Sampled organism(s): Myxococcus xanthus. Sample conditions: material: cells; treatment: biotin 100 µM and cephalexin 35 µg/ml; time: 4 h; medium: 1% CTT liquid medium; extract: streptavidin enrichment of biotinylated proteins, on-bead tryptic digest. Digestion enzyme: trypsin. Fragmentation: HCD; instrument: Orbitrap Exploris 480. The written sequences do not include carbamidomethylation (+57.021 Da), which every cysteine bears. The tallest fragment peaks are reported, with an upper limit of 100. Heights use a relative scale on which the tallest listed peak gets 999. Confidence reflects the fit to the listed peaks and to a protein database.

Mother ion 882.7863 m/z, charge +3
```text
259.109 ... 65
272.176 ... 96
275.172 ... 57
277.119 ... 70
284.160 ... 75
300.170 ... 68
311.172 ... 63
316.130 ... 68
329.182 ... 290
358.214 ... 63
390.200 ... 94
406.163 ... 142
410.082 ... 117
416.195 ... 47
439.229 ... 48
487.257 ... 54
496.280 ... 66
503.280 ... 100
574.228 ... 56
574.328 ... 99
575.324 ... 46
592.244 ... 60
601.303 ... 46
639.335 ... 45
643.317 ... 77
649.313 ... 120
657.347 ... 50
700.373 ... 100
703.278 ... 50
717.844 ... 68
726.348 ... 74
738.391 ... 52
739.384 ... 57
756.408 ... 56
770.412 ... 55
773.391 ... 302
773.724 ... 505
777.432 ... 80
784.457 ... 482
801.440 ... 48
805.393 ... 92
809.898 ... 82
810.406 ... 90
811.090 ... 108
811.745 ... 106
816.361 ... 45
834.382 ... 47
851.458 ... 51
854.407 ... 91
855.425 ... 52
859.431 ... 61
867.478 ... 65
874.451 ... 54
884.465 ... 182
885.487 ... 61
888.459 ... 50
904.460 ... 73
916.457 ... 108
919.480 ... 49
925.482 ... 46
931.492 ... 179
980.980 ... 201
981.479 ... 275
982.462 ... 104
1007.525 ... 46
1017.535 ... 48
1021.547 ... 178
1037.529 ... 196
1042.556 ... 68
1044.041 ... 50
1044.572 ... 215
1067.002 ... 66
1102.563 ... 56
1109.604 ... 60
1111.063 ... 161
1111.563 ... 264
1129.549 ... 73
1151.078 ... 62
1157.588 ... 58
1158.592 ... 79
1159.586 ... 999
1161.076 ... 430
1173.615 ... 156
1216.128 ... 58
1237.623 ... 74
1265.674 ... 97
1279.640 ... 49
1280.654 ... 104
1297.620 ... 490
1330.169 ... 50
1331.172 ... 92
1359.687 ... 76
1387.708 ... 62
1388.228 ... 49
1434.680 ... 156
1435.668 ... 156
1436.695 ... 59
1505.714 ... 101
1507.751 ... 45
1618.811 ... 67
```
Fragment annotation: y20++ at 1159.586 | y20+++ 13C at 773.724 | y11+ at 1297.620 | y20+++ at 773.391 | b3+ at 329.182 | y17++ 13C at 981.479 | y19++ 13C at 1111.563 | y17++ at 980.980 | y18++ at 1037.529 | y19++ at 1111.063 | y12+ at 1434.680 | y11++ at 649.313 | y16++ at 916.457 | y21+++ at 811.090 | y8+ at 982.462 | y13+ at 1505.714 | int PFLENV at 700.373 | y7+ at 854.407 | y14++ 13C at 810.406 | y14++ at 809.898 | y6+ at 726.348 | y9+ at 1129.549 | y12++ at 717.844 | y14+ at 1618.811 | int LPF at 358.214 | b3-H2O+ at 311.172 | y20-NH3++ at 1151.078 | y15++ at 859.431 | y21++ at 1216.128 | y19-NH3++ at 1102.563 | int PFLE at 487.257 | b16-NH3++ at 888.459 | y3+ at 439.229 | int PFLEN at 601.303
Top candidate: TNLPFLENVLAHPAFQQGETYTR - 90%
PTMs: none
Formula: C120H180N32O36
Monoisotopic mass: 2645.3238 Da
Precursor neutral mass: 2645.337 Da